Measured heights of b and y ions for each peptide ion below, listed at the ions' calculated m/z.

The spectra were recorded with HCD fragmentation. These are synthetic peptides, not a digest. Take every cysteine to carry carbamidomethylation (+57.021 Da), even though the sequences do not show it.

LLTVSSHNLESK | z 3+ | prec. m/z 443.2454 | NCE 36
147.113 400 y1
227.175 330 b2
234.145 999 y2
328.223 30 b3
363.187 140 y3
364.190 310 y6²⁺
407.706 160 y7²⁺
451.222 350 y8²⁺
476.271 200 y4
500.757 100 y9²⁺
551.280 40 y10²⁺
590.314 500 y5
727.373 320 y6
814.405 230 y7
901.437 849 y8
1000.506 100 y9
1101.553 20 y10

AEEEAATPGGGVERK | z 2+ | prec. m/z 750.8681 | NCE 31
201.087 130 b2
303.214 30 y2
330.130 150 b3
400.225 40 y8²⁺
450.749 20 y9²⁺
459.172 90 b4
521.786 40 y11²⁺
530.209 90 b5
586.307 40 y12²⁺
588.346 10 y5
601.246 90 b6
645.368 20 y6
650.828 110 y13²⁺
702.389 30 y7
715.350 20 y14²⁺
799.442 999 y8
900.490 320 y9
971.527 280 y10
1042.564 170 y11
1171.607 50 y12
1300.649 30 y13

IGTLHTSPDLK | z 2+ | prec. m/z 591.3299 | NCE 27
147.113 250 y1
171.113 40 b2
260.197 999 y2
272.160 150 b3
375.224 10 y3
385.245 30 b4
399.211 140 y7²⁺
455.753 80 y8²⁺
461.735 20 b9²⁺
472.277 120 y4
506.277 150 y9²⁺
522.303 190 b5
534.788 310 y10²⁺
559.309 160 y5
623.351 110 b6
660.356 320 y6
710.383 140 b7
797.415 400 y7
910.499 60 y8
922.463 729 b9
1011.547 30 y9
1035.547 160 b10
1068.568 60 y10

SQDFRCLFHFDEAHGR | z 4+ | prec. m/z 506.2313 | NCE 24
185.103 83 y3²⁺
216.098 166 b2
220.622 166 y4²⁺
232.140 83 y2
285.143 42 y5²⁺
369.199 83 y3
416.191 83 y7²⁺
484.720 291 y8²⁺
485.215 125 b11³⁺
558.255 83 y9²⁺
564.600 250 y13³⁺
597.595 42 b14³⁺
602.943 999 y14³⁺
645.629 83 y15³⁺
727.320 42 b11²⁺
791.841 166 b12²⁺

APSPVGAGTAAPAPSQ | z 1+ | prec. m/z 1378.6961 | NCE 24
331.161 50 y3
499.251 180 y5
509.272 20 b6
570.288 130 y6
580.309 20 b7
637.330 20 b8
641.325 40 y7
738.378 70 b9
742.373 30 y8
799.394 110 y9
809.415 220 b10
870.432 30 y10
880.452 999 b11
927.453 130 y11
977.505 30 b12
1048.542 460 b13
1123.574 180 y13
1210.606 140 y14
1232.627 110 b15
1307.659 20 y15

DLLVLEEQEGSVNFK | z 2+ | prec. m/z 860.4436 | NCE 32
147.113 70 y1
229.118 849 b2
294.181 120 y2
342.202 999 b3
408.224 270 y3
441.271 320 b4
507.293 110 y4
554.355 50 b5
594.325 80 y5
651.346 270 y6
683.397 30 b6
780.389 160 y7
812.440 20 b7
908.447 120 y8
1037.490 250 y9
1069.541 10 b9
1166.532 400 y10
1279.616 569 y11
1378.685 170 y12
1491.769 20 y13

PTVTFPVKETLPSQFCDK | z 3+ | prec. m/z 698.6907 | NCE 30
147.113 30 y1
199.108 220 b2
262.140 40 y2
298.176 70 b3
399.224 80 b4
422.170 130 y3
441.195 220 y7²⁺
497.737 10 y8²⁺
500.279 60 b9²⁺
546.292 120 b5
550.803 50 b10²⁺
569.239 130 y4
643.345 20 b6
676.829 90 y11²⁺
697.297 50 y5
726.364 10 y12²⁺
742.413 50 b7
774.890 230 y13²⁺
784.329 160 y6
848.424 100 y14²⁺
870.508 20 b8
881.382 999 y7
898.948 80 y15²⁺
948.482 150 y16²⁺
994.466 100 y8
999.006 120 y17²⁺
1095.514 120 y9
1100.599 60 b10
1213.683 30 b11
1224.557 100 y10
1352.651 50 y11
1451.720 10 y12
1548.773 40 y13

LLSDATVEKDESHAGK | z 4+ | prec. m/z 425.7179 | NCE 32
147.113 170 y1
204.134 420 y2
206.619 40 y4²⁺
227.175 330 b2
250.135 60 y5²⁺
275.171 599 y3
372.170 20 y7²⁺
400.867 40 y11³⁺
412.230 190 y4
424.546 70 y12³⁺
436.217 360 y8²⁺
491.899 40 y14³⁺
499.262 330 y5
500.271 80 b5
500.738 370 y9²⁺
550.273 609 y10²⁺
600.796 769 y11²⁺
601.301 440 b11²⁺
628.305 330 y6
636.315 999 y12²⁺
693.828 619 y13²⁺
737.344 619 y14²⁺
743.332 739 y7
871.427 539 y8
1000.469 639 y9
1099.538 160 y10
1200.585 50 y11
1201.595 20 b11